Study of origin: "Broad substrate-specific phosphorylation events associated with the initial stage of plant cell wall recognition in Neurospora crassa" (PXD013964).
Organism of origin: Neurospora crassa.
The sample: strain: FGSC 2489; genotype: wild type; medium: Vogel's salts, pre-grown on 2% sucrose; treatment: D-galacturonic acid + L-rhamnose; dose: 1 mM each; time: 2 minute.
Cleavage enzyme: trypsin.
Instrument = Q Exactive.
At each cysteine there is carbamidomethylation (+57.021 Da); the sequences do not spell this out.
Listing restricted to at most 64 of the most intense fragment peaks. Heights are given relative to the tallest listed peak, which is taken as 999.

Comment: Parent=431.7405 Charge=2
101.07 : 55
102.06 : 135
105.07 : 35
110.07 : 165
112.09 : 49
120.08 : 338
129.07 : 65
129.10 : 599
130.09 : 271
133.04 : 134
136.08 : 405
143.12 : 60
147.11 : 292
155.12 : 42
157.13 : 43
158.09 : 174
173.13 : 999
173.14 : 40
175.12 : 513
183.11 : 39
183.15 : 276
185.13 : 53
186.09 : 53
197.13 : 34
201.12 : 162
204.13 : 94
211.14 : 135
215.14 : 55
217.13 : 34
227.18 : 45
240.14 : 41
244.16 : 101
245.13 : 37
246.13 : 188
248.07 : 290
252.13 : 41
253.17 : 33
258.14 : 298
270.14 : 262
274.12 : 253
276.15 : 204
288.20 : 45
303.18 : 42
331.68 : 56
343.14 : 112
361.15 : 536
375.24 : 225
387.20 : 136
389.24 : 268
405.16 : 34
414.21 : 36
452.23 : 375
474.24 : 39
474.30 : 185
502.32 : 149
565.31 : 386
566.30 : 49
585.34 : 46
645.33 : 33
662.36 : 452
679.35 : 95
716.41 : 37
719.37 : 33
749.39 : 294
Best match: LSCLLEK
Estimated confidence: 0.99
Mods: only the fixed ones | Molecular formula: C37H67N9O12S | Calculated mass: 861.4630 Da | Precursor mass error: +4.0 ppm | Explained intensity: 48% | Bonds covered: 6 of 6 | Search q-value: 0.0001 | Protein match: Mitochondrial import receptor subunit tom40 (tom40, P24391) | Location: 292-298
Identified fragments: 102.06 immonium E; 129.10 y1-H2O; 130.09 y1-NH3; 133.04 immonium C(cam); 147.11 y1; 173.13 a2; 183.11 b2-H2O; 201.12 b2; 258.14 y2-H2O; 276.15 y2; 331.68 y5++; 343.14 b3-H2O; 361.15 b3; 387.20 int. CLL; 389.24 y3; 474.24 b4; 502.32 y4; 645.33 y5-NH3; 662.36 y5; 749.39 y6